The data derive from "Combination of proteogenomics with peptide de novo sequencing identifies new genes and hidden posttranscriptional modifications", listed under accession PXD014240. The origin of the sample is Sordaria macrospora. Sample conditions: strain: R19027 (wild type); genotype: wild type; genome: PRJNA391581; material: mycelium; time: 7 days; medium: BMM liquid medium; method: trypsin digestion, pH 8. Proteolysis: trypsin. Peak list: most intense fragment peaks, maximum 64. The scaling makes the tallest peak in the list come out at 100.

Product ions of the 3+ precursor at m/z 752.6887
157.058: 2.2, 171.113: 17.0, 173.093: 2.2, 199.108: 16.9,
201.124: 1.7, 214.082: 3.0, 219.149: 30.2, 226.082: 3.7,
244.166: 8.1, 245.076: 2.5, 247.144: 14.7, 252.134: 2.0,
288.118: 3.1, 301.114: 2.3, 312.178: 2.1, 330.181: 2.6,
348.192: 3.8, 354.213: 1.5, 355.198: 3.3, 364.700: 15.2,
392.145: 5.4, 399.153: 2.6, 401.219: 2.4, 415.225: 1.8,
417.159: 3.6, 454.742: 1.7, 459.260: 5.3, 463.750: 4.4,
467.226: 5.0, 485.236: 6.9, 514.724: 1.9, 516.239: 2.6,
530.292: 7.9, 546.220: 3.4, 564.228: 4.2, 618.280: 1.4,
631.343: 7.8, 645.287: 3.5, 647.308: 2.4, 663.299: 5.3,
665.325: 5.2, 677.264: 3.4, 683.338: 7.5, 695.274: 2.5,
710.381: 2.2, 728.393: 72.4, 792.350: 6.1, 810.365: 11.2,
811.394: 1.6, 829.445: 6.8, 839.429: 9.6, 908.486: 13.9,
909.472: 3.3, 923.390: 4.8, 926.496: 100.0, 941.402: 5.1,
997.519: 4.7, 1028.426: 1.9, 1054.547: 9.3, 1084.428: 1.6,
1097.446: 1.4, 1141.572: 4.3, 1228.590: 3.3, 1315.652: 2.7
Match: FVTADEFMSSSGAPTPTASQPK, 0.99
Modifications: none
Molecular formula: C98H150N24O35S
Precursor error: +1.2 ppm
Intensity explained: 86%
Species: Sordaria macrospora
Neutral mass: 2255.044 Da
Peak annotations:
m/z 244.166: y2
m/z 459.260: y4
m/z 530.292: y5
m/z 631.343: y6
m/z 728.393: y7
m/z 364.700: y7²⁺
m/z 829.445: y8
m/z 415.225: y8²⁺
m/z 926.496: y9
m/z 463.750: y9²⁺
m/z 997.519: y10
m/z 1054.547: y11
m/z 1141.572: y12
m/z 1315.652: y14
m/z 247.144: b2
m/z 348.192: b3
m/z 663.299: b6
m/z 810.365: b7
m/z 941.402: b8
m/z 1028.426: b9
m/z 354.213: y3-H2O
m/z 355.198: y3-NH3
m/z 710.381: y7-H2O
m/z 908.486: y9-H2O
m/z 909.472: y9-NH3
m/z 454.742: y9-H2O²⁺
m/z 330.181: b3-H2O
m/z 401.219: b4-H2O
m/z 516.239: b5-H2O
m/z 645.287: b6-H2O
m/z 792.350: b7-H2O
m/z 923.390: b8-H2O
m/z 1097.446: b10-H2O
m/z 219.149: a2
m/z 171.113: internal PT-CO
m/z 173.093: internal TA
m/z 199.108: internal PT
m/z 201.124: internal VT
m/z 245.076: internal DE
m/z 288.118: internal TAD
m/z 392.145: internal DEF
m/z 417.159: internal TADE
m/z 485.236: internal PTASQ